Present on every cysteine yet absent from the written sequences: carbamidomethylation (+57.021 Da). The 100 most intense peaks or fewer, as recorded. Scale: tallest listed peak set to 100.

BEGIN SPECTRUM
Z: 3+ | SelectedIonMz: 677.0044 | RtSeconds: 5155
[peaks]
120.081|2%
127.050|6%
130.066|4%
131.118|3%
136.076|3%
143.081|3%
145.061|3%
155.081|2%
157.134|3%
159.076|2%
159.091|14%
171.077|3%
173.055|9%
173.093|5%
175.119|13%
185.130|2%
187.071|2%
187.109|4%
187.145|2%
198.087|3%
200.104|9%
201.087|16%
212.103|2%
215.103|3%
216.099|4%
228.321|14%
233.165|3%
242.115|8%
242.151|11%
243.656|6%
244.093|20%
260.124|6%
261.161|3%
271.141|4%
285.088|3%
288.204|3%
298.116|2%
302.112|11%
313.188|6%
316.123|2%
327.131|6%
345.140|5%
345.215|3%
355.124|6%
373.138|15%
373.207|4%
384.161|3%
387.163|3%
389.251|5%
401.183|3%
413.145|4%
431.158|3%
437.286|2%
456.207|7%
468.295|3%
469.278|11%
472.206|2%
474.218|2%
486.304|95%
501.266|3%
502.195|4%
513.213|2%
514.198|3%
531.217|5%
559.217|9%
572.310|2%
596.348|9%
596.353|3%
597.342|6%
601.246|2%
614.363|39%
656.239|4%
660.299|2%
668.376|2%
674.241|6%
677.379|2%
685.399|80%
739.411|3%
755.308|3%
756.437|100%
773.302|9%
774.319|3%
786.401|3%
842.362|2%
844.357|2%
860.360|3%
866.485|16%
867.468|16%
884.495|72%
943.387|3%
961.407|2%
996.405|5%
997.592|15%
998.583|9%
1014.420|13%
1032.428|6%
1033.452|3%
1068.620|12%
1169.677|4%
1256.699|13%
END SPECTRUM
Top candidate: GDAEWDVSTALQAAQPTIR 99%
Modifications: none; Chemical formula: C87H137N25O31; Calculated mass: 2027.9912 Da; Mass error: +0.1 ppm; Bond coverage: 17 of 18; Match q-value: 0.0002; From protein: Outer membrane protein NMB0088 (NCTC10529_00074, A0AAX2J1U1); Location: 259-277; Taxon: Kingella kingae; Neutral mass: 2027.991 Da; Residues the ladder does not order: G1-D2
Labelled peaks:
  143.081 int AA
  145.061 a2
  155.081 int TA-H2O
  157.134 int AL-CO
  159.076 int DA-CO
  159.091 immonium W
  173.055 b2
  173.093 int TA
  175.119 y1
  185.130 int AL
  187.071 int DA
  187.109 int VS
  200.104 int QA
  201.087 int AE
  215.103 int DV
  216.099 a3
  242.115 int STA-H2O
  242.151 int LQ
  243.656 y4^2+
  244.093 b3
  260.124 int STA
  271.141 int QAA
  288.204 y2
  302.112 int WD
  313.188 int ALQ
  345.140 a4
  355.124 b4-H2O
  373.138 b4
  373.207 int STAL
  389.251 y3
  401.183 int WDV
  413.145 int EWD-H2O
  431.158 int EWD
  468.295 y4-H2O
  469.278 y4-NH3
  486.304 y4
  502.195 int DAEW
  531.217 a5
  559.217 b5
  596.353 y5-H2O
  597.342 y5-NH3
  614.363 y5
  656.239 b6-H2O
  668.376 y6-NH3
  674.241 b6
  685.399 y6
  739.411 y7-NH3
  755.308 b7-H2O
  756.437 y7
  773.302 b7
  866.485 y8-H2O
  867.468 y8-NH3
  884.495 y8
  943.387 b9-H2O
  1014.420 b10-H2O
  1032.428 b10
  1068.620 y10
  1169.677 y11
  1256.699 y12

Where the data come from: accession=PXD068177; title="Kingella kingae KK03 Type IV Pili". Taxon: Kingella kingae PYKK081. Conditions of this sample: strain: KK03; genotype: wild type; material: purified type IV pili; medium: chocolate agar. Digestion was done with trypsin. The instrument in this experiment was Orbitrap Exploris 480.